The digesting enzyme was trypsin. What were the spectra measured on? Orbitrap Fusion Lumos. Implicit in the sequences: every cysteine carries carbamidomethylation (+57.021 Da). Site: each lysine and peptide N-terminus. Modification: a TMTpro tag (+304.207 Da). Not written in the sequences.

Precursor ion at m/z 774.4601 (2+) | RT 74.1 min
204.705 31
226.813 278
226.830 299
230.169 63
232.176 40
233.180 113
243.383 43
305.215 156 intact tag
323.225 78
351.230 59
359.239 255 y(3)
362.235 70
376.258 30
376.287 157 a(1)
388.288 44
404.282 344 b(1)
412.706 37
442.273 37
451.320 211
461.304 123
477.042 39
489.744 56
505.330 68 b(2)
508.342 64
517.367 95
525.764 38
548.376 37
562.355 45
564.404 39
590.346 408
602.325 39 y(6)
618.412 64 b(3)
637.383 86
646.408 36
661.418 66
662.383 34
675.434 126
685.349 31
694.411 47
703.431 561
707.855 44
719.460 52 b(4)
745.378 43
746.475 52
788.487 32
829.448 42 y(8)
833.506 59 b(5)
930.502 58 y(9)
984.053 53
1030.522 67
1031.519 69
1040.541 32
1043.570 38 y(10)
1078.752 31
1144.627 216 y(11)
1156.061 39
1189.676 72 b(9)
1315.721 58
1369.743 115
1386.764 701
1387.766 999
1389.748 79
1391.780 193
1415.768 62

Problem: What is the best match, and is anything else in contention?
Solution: VTLTNLGADIAR (very strong, 99%)

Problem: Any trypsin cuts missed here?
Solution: The peptide contains none.

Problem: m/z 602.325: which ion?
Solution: m/z 602.325 corresponds to y(6), i.e. the last 6 residues (GADIAR), charge 1+.

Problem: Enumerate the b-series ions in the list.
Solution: b1, b2, b3, b4, b5 and b9.

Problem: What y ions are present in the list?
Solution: y3, y6, y8, y9, y10 and y11.